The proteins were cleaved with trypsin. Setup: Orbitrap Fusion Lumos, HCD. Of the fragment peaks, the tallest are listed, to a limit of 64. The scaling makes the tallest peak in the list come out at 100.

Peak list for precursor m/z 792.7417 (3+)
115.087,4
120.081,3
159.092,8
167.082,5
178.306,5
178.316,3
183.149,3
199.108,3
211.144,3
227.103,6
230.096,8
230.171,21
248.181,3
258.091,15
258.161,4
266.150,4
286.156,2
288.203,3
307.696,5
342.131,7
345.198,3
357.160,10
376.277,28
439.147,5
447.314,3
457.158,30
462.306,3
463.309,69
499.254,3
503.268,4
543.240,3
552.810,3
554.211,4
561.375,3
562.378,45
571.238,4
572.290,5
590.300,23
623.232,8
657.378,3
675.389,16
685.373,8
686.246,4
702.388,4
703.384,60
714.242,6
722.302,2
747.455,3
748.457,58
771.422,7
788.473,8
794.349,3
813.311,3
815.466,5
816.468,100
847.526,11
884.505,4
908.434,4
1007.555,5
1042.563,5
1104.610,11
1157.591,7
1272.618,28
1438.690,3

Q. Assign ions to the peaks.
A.
159.092: imm. W
183.149: internal-IP-CO
199.108: internal-PE-CO
211.144: internal-IP
227.103: internal-PE
230.096: internal-PC(cam)-CO
230.171: cleaved tag
258.091: internal-PC(cam)
258.161: internal-VW-CO
286.156: internal-VW
342.131: internal-PED
345.198: b1
357.160: internal-PC(cam)V
376.277: y1
457.158: internal-PEDD
463.309: y2
503.268: b3
543.240: internal-PC(cam)VW
552.810: y7 2+
554.211: internal-PEDDP
562.378: y3
572.290: b4-H2O
590.300: b4
675.389: a5
685.373: b5-H2O
703.384: b5
714.242: internal-PEDDPC(cam)
748.457: y4
788.473: a6
816.468: b6
847.526: y5
1007.555: y6
1042.563: b8
1104.610: y7
1157.591: b9
1272.618: b10

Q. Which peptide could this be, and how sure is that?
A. (tmt)-DGTSIIPEDDPC(cam)VWVSK(tmt) 0.99

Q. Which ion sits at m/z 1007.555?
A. The ion y6 gives the peak at m/z 1007.555; it corresponds to the last 6 residues (CVWVSK), charge 1+.

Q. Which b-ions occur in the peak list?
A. b1, b3, b4, b5, b6, b8, b9 and b10.

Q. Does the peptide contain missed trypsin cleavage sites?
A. None were missed.